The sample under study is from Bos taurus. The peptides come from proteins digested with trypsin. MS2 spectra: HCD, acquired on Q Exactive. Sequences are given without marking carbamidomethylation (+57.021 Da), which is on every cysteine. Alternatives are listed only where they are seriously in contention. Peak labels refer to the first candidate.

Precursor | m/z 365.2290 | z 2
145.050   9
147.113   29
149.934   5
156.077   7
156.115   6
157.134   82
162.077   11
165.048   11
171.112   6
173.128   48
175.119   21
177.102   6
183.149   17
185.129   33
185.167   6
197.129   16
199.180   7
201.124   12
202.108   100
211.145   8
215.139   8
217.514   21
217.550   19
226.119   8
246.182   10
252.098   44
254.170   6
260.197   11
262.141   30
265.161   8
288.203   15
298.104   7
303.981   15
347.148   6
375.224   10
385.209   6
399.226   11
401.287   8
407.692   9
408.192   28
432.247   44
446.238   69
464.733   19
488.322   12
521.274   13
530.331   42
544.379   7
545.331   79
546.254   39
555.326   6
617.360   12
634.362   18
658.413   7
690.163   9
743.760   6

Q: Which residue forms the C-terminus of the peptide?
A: K, that is, lysine.

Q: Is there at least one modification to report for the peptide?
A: No.

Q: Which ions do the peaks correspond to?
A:
ion	m/z
y1	147.11
a2	157.13
b2	185.13
y2	262.14
y3	375.22
LGLD internal	399.23
y4	432.25
y5	545.33
y6	658.41

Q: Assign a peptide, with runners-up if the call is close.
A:
#1 ALLGLDK (98%)

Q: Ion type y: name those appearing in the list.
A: y1, y2, y3, y4, y5 and y6.

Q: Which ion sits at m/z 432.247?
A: The peak at m/z 432.247 is y4: the last 4 residues (GLDK), charge 1+.